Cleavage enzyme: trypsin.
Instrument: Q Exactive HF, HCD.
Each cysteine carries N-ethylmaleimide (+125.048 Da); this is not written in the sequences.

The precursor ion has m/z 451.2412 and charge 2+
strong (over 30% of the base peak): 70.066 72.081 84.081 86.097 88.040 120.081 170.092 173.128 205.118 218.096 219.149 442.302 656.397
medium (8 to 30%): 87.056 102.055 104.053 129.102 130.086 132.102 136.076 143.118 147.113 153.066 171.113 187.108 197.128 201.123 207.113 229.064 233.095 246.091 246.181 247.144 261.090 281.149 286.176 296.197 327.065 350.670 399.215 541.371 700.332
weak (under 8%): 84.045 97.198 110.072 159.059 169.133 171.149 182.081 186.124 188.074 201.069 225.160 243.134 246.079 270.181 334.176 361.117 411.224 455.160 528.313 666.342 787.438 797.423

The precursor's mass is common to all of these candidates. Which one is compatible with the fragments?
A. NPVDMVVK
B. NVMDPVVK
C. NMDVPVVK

Which one? C, NMDVPVVK.

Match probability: 90%
What each peak is:
- 147.11: y1
- 246.18: y2
- 442.30: y4
- 541.37: y5
- 656.40: y6
- 787.44: y7
- 246.09: b2
- 361.12: b3
- 129.10: y1-H2O
- 130.09: y1-NH3
- 229.06: b2-NH3
- 87.06: a1
- 218.10: a2
- 296.20: internal VPV
- 411.22: internal DVPV
- 70.07: immonium P
- 72.08: immonium V
- 84.08: immonium K-NH3
- 88.04: immonium D
- 104.05: immonium M